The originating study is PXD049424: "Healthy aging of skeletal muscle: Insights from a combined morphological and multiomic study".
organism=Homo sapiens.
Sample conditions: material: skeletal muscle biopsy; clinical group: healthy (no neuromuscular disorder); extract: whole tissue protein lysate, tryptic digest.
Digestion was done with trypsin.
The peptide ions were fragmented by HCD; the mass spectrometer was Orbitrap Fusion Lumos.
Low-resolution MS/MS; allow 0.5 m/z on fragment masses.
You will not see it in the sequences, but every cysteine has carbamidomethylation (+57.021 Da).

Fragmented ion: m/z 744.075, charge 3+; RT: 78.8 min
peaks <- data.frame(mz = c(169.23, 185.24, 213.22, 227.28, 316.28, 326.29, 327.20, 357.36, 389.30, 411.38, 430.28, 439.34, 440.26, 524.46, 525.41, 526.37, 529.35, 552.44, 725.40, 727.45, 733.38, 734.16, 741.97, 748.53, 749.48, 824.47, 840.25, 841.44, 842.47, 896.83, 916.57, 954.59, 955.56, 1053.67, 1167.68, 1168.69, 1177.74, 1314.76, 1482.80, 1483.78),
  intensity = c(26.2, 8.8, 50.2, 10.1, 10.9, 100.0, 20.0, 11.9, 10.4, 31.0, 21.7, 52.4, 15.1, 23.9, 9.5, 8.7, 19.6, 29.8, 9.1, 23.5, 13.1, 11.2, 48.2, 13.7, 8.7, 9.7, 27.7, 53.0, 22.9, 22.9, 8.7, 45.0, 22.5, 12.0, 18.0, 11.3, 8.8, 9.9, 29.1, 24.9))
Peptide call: PDLILPVPAFNVINGGSHAGNK
Chance of being right: 0.99
PTMs: none
Backbone bonds with an ion: 13 of 21
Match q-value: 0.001
Protein match: Beta-enolase (ENO3, P13929)
Protein's organism: Homo sapiens
Observed mass: 2229.203 Da
Termini: one end was not made by the enzyme
Assignments: a2 = 185.24; b2 = 213.22; b3 = 326.29; y4 = 389.30; a4 = 411.38; b4 = 439.34; b4 13C = 440.26; a5 = 524.46; y5 = 526.37; b5 = 552.44; y8 = 727.45; y15^2 = 741.97; b7 = 748.53; b7 13C = 749.48; y9-NH3 = 824.47; y17^2 = 840.25; y9 = 841.44; y9 13C = 842.47; y18^2 = 896.83; b9 = 916.57; y10 = 954.59; y10 13C = 955.56; y11 = 1053.67; y12 = 1167.68; y12 13C = 1168.69; b11 = 1177.74; y13 = 1314.76; y15 = 1482.80; y15 13C = 1483.78